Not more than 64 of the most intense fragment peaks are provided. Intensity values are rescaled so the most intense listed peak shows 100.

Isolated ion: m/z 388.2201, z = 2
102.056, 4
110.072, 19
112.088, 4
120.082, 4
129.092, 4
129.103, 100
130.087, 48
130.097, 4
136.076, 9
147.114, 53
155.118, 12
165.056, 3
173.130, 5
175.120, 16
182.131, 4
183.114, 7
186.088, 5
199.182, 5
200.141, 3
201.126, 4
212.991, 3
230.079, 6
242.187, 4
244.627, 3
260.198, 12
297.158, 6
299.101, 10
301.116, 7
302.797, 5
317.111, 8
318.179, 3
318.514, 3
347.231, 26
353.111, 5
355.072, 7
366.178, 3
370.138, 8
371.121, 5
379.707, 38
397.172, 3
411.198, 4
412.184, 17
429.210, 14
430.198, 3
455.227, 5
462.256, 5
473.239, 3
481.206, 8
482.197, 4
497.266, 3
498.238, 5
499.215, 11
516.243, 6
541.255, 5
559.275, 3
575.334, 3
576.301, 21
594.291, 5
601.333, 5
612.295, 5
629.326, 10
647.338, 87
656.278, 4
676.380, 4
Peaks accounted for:
147.114,y1
260.198,y2
347.231,y3
462.256,y4
576.301,y5
647.338,y6
200.141,b2
429.210,b4
516.243,b5
629.326,b6
129.103,y1-18
130.087,y1-17
242.187,y2-18
559.275,y5-17
182.131,b2-18
183.114,b2-17
297.158,b3-17
411.198,b4-18
412.184,b4-17
498.238,b5-18
499.215,b5-17
612.295,b6-17
601.333,a6
379.707,precursor-17(2+)
173.130,int. SL-28
186.088,int. AN
201.126,int. SL
230.079,int. ND
299.101,int. NDS-18
301.116,int. AND
317.111,int. NDS
430.198,int. NDSL
Sequences that fit: {"KANDSLK": 0.65, "KANDLSK": 0.05, "other": 0.30}

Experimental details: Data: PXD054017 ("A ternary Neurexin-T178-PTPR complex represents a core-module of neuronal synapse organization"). The study's record names Mus musculus and Rattus norvegicus. Proteolytic enzyme: trypsin. Tandem mass spectra were obtained by HCD.